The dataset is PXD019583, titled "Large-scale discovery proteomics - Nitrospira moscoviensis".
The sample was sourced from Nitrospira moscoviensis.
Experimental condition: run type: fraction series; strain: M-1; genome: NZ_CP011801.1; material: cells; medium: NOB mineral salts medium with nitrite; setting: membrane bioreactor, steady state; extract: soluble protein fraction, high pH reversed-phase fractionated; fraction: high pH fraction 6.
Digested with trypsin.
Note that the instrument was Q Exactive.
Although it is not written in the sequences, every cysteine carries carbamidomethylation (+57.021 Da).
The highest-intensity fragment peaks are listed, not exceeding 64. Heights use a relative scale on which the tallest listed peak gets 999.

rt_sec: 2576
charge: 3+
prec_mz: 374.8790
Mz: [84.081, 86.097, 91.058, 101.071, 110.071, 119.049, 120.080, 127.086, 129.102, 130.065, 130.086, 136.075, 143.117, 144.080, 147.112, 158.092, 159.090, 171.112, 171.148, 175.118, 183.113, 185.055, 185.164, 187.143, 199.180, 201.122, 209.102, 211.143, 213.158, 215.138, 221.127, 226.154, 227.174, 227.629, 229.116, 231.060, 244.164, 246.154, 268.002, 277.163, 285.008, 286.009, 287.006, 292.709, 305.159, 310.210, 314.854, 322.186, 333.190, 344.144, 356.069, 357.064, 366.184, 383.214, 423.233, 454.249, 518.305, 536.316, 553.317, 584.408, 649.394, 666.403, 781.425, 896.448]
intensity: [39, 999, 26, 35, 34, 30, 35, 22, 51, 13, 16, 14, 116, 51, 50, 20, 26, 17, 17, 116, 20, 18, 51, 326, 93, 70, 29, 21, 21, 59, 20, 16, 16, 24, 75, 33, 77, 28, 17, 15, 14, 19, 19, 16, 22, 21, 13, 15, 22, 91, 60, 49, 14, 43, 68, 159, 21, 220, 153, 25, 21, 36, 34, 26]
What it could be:
* ILDDIVAHAR | 0.99
PTMs: none
Molecular formula: C49H83N15O15
Share of listed intensity explained: 59%
Backbone bonds with an ion: 8 of 9
Order taken from the database: none
Assigned peaks:
mz,ion
86.10,L/I immonium
110.07,H immonium
143.12,int VA-28
158.09,y1-17
171.11,int VA
175.12,y1
185.16,int IV-28
199.18,a2
201.12,int LD-28
209.10,int AH
213.16,int IV
227.17,b2
227.63,y4^2
229.12,int LD
231.06,int DD
246.15,y2
277.16,y5^2
344.14,int LDD
366.18,y3-17
383.21,y3
454.25,y4
553.32,y5
666.40,y6
781.43,y7
896.45,y8